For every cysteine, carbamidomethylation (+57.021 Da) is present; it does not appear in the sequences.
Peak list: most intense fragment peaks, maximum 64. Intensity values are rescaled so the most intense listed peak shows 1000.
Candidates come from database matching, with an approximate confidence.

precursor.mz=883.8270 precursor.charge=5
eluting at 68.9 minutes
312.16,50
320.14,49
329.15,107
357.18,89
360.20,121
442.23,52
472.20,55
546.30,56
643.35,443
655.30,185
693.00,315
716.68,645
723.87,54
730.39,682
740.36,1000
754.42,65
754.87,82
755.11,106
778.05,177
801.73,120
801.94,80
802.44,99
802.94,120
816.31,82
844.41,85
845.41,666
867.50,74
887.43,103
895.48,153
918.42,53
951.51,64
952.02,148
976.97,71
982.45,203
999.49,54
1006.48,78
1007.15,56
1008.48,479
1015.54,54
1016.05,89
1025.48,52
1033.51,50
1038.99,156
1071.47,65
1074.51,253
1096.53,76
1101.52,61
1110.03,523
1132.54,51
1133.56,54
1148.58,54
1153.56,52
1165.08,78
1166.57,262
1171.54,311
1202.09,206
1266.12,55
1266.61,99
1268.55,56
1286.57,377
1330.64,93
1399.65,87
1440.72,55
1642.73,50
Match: HEAFESDLAAHQDRVEQIAAIAQELNELDYYDSPSVNAR
Match confidence: 0.99
Formula: C190H288N54O68; Share of listed intensity explained: 81%; Bonds covered: 21 of 38; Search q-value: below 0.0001; Protein's organism: Homo sapiens
Fragment annotation: y3+ at 360.20, y5+ at 546.30, y6+ at 643.35, y7+ at 730.39, y8+ at 845.41, y9+ at 1008.48, y10+ at 1171.54, y11+ at 1286.57, y12+ at 1399.65, y14+ at 1642.73, b7+ at 816.31, b10+ at 1071.47, b16++ at 918.42, b17++ at 982.45, b17+++ at 655.30, b18++ at 1038.99, b18+++ at 693.00, b19++ at 1074.51, b19+++ at 716.68, b20++ at 1110.03, b20+++ at 740.36, b21++ at 1166.57, b21+++ at 778.05, b22++ at 1202.09, b22+++ at 801.73, b23++ at 1266.12, b23+++ at 844.41, b24++ at 1330.64, b24+++ at 887.43, y11-H2O+ at 1268.55, b3-H2O+ at 320.14, b20-NH3++ at 1101.52, int AQE at 329.15, int VEQ at 357.18, int EQIA at 442.23, int NELD at 472.20, b23++ iso1 at 1266.61

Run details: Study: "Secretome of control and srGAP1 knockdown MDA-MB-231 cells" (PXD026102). Species: Homo sapiens. Conditioned medium collected after 48 h, concentrated and buffer-exchanged, then TCA/acetone precipitated, reduced, alkylated and trypsin digested, with C18 desalting; nanoLC C18 120-min gradient, Q Exactive HF, data-dependent top-20 HCD. The sample: strain: MDA-MB-231; material: conditioned medium (secretome); health: breast cancer; time: 48 h conditioning. Proteolysis was carried out with trypsin. Spectra were acquired on Q Exactive HF.